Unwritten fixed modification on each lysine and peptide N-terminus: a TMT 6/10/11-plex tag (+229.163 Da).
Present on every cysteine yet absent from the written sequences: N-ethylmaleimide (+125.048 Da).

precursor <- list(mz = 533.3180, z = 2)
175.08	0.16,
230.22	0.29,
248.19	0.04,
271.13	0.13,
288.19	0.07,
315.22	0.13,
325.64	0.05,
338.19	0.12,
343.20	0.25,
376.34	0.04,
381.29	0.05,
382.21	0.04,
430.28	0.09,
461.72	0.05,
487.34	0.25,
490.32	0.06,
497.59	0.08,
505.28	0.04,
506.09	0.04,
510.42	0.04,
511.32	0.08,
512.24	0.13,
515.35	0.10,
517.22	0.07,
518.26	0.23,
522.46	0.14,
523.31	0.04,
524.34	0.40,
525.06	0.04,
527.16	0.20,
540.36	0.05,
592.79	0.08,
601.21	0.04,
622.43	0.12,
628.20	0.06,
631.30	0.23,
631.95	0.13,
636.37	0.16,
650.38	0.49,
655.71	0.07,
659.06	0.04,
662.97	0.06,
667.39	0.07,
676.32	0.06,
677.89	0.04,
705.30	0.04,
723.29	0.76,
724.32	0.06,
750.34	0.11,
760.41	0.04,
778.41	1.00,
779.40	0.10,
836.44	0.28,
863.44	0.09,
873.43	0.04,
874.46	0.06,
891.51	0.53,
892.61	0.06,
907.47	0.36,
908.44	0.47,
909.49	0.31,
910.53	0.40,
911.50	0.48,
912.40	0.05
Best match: LSGYQLR, good
Modifications: only the fixed ones
Formula: C45[13C]4H81N12[15N]O13
Error: +3.1 ppm
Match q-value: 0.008
Order not shown by the fragments: none
Peak assignments:
* 778.41 = b5
* 723.29 = y6
* 891.51 = b6
* 650.38 = b4
* 524.34 = precursor-H2O 2+
* 487.34 = b3
* 343.20 = b1
* 175.08 = y1
* 636.37 = y5
* 271.13 = y2-NH3
* 315.22 = a1
* 779.40 = b5 isotope
* 430.28 = b2
* 288.19 = y2
* 724.32 = y6 isotope
* 874.46 = b6-NH3
* 892.61 = b6 isotope
* 705.30 = y6-H2O
* 760.41 = b5-H2O
* 873.43 = b6-H2O

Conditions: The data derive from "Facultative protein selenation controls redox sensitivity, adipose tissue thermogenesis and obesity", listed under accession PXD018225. Organism of origin: Mus musculus. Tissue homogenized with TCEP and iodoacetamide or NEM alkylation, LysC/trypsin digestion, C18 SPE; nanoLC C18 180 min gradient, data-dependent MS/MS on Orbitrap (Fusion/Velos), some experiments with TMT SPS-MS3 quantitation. Digest: trypsin. MS2 spectra: CID, acquired on LTQ Orbitrap Velos. Fragment m/z values are accurate only to about 0.5.